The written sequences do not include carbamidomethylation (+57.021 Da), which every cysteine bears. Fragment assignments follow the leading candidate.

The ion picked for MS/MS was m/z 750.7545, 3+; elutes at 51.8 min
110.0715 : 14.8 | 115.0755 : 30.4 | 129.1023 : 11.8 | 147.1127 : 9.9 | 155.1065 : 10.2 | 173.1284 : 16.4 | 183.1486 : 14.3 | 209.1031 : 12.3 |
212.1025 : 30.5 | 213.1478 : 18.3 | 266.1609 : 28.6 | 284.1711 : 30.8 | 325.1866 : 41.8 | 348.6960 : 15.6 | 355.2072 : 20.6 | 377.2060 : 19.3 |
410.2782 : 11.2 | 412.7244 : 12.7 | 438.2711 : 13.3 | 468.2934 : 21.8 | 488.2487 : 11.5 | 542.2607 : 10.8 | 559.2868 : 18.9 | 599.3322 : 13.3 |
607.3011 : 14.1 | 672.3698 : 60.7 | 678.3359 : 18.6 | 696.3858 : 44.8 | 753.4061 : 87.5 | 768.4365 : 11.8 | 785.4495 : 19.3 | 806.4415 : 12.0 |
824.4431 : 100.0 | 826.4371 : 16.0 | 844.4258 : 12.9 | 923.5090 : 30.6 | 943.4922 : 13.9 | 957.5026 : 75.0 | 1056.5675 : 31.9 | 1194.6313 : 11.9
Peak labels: 147.1127 = y1 +K, 284.1711 = y2 +H, 355.2072 = y3 +A, 468.2934 = y4 +L, 599.3322 = y5 +M, 696.3858 = y6 +P, 348.6960 = y6 2+, 753.4061 = y7 +G, 377.2060 = y7 2+, 824.4431 = y8 +A, 412.7244 = y8 2+, 923.5090 = y9 +V, 1194.6313 = y12 +GDV, 129.1023 = y1-H2O, 266.1609 = y2-H2O, 209.1031 = int AH, 212.1025 = int PN, 325.1866 = int IPN, 438.2711 = int IPNI, 488.2487 = int PNIY, 559.2868 = int PNIYA, 672.3698 = int PNIYAI, 110.0715 = immonium H
Putative IDs: {"(ac)-TKIPNIYAIGDVVAGPMLAHK": "strong"}
Molecular formula: C103H168N26O28S
Theoretical neutral mass: 2249.2242 Da
Error: +7.8 ppm
Explained intensity: 66%
Backbone bonds with an ion: 10 of 20
Protein match: Dihydrolipoyl dehydrogenase, mitochondrial (DLD, P09622)
Residues: 345-365
Order not shown by the fragments: T1-I9, G10-V12

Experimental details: Origin (species): Homo sapiens. The technique used to fragment the peptides was HCD.